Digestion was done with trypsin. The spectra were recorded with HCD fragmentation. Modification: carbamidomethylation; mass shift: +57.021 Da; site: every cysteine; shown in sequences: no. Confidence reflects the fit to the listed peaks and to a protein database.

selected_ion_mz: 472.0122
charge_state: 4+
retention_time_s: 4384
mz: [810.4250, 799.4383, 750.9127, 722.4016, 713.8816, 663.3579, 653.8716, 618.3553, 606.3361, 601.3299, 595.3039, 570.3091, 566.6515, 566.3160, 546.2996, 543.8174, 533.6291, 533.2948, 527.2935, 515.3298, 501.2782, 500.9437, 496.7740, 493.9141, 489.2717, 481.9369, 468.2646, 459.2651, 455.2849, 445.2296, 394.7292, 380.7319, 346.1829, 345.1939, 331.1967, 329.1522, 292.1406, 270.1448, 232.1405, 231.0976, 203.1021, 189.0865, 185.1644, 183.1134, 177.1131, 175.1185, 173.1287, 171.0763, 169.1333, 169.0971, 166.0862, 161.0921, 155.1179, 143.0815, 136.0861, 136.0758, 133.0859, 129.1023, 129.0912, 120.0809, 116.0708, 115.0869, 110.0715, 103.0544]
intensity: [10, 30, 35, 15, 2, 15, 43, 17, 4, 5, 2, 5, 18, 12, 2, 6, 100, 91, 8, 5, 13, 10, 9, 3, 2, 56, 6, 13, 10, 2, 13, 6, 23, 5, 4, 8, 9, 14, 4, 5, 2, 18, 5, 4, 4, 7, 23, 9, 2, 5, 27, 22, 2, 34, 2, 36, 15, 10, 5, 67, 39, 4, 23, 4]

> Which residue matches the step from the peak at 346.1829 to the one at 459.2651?
A gap of 113.0822 fits leucine or isoleucine (L/I), residue mass 113.0841.

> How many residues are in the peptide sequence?
A total of 18 residues.

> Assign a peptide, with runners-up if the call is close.
STVPGHAGRLVFGFLNGR
How sure: 0.99

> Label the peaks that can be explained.
110.0715,imm H
120.0809,imm F
161.0921,a2+
171.0763,b2-H2O+
175.1185,y1+
189.0865,b2+
232.1405,y2+
270.1448,b3-H2O+
292.1406,int PGH
346.1829,y3+
459.2651,y4+
481.9369,y13+++
500.9437,y14+++
501.2782,y14+++ 13C
533.2948,y15+++
533.6291,y15+++ 13C
566.3160,y16+++
566.6515,y16+++ 13C
606.3361,y5+
618.3553,y11++
653.8716,y12++
663.3579,y6+
713.8816,b14++
722.4016,y13++
750.9127,y14++
799.4383,y15++
810.4250,y7+